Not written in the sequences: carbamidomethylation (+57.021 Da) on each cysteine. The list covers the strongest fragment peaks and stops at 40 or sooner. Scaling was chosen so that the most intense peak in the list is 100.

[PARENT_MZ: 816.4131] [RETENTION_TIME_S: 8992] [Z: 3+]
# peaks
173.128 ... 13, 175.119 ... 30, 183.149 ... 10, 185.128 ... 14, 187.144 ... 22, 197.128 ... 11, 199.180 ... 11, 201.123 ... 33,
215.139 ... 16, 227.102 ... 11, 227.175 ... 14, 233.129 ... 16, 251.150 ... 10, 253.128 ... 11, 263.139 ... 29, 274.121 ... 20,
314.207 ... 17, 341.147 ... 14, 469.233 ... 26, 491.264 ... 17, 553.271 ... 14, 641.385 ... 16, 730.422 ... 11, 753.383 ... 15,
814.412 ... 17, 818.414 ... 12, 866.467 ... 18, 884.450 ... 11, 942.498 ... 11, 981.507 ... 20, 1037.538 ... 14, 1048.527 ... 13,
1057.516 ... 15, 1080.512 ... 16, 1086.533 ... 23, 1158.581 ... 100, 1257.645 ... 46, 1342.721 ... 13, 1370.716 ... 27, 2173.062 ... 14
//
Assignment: LCLEQIRDGFFSPENPHLFK, probability 0.60
Interpreted peaks: 641.39 [y5] | 884.45 [y7] | 981.51 [y8] | 491.26 [y8++] | 274.12 [b2] | 866.47 [y7-H2O] | 1158.58 [y19-H2O++] | 341.15 [PEN internal]

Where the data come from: The sample comes from Schistosoma mansoni. Conditions of this sample: material: male posterior third (back end); time: adult, 45 days after mouse infection; sex: male. Proteolytic enzyme: trypsin.